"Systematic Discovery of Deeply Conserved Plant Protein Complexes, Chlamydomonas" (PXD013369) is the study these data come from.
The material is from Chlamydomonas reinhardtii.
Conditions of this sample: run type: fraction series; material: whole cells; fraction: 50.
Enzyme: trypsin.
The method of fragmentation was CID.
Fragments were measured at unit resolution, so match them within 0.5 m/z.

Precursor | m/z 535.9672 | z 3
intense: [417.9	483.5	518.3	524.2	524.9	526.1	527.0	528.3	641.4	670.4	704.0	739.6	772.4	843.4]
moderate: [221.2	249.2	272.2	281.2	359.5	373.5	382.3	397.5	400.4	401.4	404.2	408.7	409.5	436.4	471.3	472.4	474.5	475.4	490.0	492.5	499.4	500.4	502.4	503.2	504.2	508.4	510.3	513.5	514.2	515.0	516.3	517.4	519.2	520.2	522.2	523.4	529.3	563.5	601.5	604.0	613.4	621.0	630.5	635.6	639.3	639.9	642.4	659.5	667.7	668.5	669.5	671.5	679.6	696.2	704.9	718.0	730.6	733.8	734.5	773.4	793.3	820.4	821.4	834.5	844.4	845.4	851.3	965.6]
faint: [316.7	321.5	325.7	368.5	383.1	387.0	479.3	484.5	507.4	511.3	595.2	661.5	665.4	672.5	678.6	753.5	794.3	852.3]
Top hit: KSLPHSLAMIQQPR, 99%
Mods: none | Molecular formula: C70H120N22O19S | Mass error: -1.4 ppm | Share of listed intensity explained: 30% | Stretches of unproven order: P4-L7, P13-R14
Fragment ions:
m/z 272.2: y2
m/z 382.3: b7²⁺ or y3-H2O
m/z 400.4: y3
m/z 401.4: y3 isotope
m/z 417.9: b8²⁺
m/z 483.5: b9²⁺
m/z 510.3: y4-H2O
m/z 528.3: y4
m/z 529.3: y4 isotope
m/z 604.0: b11²⁺
m/z 639.3: y11²⁺
m/z 641.4: y5
m/z 642.4: y5 isotope
m/z 696.2: y12²⁺
m/z 739.6: y13²⁺
m/z 772.4: y6
m/z 773.4: y6 isotope
m/z 834.5: b8
m/z 843.4: y7
m/z 844.4: y7 isotope
m/z 965.6: b9